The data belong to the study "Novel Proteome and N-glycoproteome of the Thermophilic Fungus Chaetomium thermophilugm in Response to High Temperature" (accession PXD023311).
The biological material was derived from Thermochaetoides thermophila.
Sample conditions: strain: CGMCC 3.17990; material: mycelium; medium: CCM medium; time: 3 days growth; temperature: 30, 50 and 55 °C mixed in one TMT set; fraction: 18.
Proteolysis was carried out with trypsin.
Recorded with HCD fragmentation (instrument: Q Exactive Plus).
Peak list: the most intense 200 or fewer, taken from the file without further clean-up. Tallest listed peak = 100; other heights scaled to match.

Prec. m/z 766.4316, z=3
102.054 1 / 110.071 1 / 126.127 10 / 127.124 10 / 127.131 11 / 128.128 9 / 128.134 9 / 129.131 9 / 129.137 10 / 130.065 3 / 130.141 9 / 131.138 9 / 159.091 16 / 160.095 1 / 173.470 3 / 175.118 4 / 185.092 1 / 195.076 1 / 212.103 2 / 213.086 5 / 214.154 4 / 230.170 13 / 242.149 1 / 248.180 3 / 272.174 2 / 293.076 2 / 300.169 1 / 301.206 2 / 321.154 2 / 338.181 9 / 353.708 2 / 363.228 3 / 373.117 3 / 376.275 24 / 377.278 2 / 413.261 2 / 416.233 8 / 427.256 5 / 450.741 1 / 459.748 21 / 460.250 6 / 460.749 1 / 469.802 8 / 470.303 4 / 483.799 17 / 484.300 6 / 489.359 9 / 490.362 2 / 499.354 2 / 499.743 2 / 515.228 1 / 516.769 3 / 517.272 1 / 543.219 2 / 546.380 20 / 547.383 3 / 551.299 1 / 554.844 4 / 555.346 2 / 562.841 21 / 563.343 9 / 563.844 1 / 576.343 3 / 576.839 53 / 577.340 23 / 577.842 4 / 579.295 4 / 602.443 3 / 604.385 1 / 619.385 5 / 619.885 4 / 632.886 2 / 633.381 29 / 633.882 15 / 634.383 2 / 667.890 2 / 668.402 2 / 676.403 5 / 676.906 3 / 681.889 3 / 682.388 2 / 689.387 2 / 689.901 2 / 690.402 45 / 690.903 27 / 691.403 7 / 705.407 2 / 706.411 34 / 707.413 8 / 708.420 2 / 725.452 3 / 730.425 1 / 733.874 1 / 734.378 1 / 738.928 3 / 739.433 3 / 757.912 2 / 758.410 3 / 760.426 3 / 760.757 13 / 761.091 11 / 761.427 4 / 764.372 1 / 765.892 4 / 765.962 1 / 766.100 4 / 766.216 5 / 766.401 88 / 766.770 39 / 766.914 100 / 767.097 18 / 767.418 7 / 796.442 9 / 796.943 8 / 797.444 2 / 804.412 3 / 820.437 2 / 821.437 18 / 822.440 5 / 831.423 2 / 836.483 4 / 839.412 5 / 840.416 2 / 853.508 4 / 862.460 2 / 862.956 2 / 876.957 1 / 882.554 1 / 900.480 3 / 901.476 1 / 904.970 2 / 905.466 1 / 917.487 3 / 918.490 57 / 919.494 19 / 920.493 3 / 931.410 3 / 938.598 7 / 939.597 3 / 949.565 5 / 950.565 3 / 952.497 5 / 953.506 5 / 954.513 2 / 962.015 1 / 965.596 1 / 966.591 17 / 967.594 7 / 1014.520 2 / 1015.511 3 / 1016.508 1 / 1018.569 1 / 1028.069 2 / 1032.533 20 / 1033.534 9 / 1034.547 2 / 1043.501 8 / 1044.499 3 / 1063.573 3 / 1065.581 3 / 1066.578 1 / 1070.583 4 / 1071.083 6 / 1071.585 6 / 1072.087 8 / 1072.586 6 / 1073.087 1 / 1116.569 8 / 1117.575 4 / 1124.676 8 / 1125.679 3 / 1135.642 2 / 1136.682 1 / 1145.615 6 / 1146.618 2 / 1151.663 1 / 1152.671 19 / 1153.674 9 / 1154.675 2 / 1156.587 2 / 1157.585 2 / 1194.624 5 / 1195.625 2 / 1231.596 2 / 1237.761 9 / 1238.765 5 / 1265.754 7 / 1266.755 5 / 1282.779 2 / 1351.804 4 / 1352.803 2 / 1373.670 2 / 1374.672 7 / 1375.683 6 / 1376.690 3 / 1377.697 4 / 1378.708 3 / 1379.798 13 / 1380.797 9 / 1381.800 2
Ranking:
- [TMT6plex]-LRPEQLWINPDC[Carbamidomethyl]GLK[TMT6plex] (0.99)
Chemical formula: C98[13C]8H171N25[15N]2O27S
Monoisotopic mass: 2296.2768 Da
Precursor mass error: -1.6 ppm
Source protein: 5-methyltetrahydropteroyltriglutamate--homocysteine S-methyltransferase (CTHT_0023250, G0S4R4)
Residues: 726-740
Observed mass: 2296.273 Da
What each peak is: 376.275 y1, 489.359 y2, 546.380 y3, 706.411 y4, 353.708 y4++, 821.437 y5, 918.490 y6, 459.748 y6++, 1032.533 y7, 516.769 y7++, 1145.615 y8, 499.354 b2, 725.452 b4, 363.228 b4++, 853.508 b5, 427.256 b5++, 966.591 b6, 483.799 b6++, 1152.671 b7, 576.839 b7++, 1265.754 b8, 633.381 b8++, 1379.798 b9, 690.402 b9++, 738.928 b10++, 796.442 b11++, 904.970 b13++, 689.387 y4-NH3, 804.412 y5-NH3, 900.480 y6-H2O, 450.741 y6-H2O++, 1014.520 y7-H2O, 1015.511 y7-NH3, 836.483 b5-NH3, 949.565 b6-NH3, 1135.642 b7-NH3, 681.889 b9-NH3++, 952.497 b14-H2O++, 938.598 a6, 1124.676 a7, 1237.761 a8, 1351.804 a9, 760.426 p-H2O+++, 760.757 p-NH3+++, 185.092 internal PD-CO, 212.103 internal NP, 213.086 internal PD, 214.154 internal QL-CO, 242.149 internal QL, 272.174 internal LW-CO, 300.169 internal LW, 373.117 internal PDC[Carbamidomethyl], 543.219 internal PDC[Carbamidomethyl]GL, 102.054 imm(E), 159.091 imm(W), 230.170 tag ion, 126.127 reporter ion, 127.124 reporter ion, 127.131 reporter ion, 128.128 reporter ion, 128.134 reporter ion, 129.131 reporter ion, 129.137 reporter ion, 130.141 reporter ion, 131.138 reporter ion, 160.095 imm(W) isotope, 377.278 y1 isotope, 460.250 y6++ isotope, 460.749 y6++ 2nd isotope, 484.300 b6++ isotope, 490.362 y2 isotope, 517.272 y7++ isotope, 547.383 y3 isotope, 577.340 b7++ isotope, 577.842 b7++ 2nd isotope, 633.882 b8++ isotope, 634.383 b8++ 2nd isotope, 682.388 b9-NH3++ isotope, 690.903 b9++ isotope, 691.403 b9++ 2nd isotope, 707.413 y4 isotope, 708.420 y4 2nd isotope, 739.433 b10++ isotope, 761.091 p-NH3+++ isotope, 761.427 p-NH3+++ 2nd isotope, 796.943 b11++ isotope, 797.444 b11++ 2nd isotope, 822.440 y5 isotope, 901.476 y6-H2O isotope, 905.466 b13++ isotope, 919.494 y6 isotope, 920.493 y6 2nd isotope, 939.597 a6 isotope, 950.565 b6-NH3 isotope, 967.594 b6 isotope, 1016.508 y7-NH3 isotope, 1033.534 y7 isotope, 1034.547 y7 2nd isotope, 1125.679 a7 isotope, 1146.618 y8 isotope, 1153.674 b7 isotope, 1154.675 b7 2nd isotope, 1238.765 a8 isotope, 1266.755 b8 isotope, 1352.803 a9 isotope, 1380.797 b9 isotope, 1381.800 b9 2nd isotope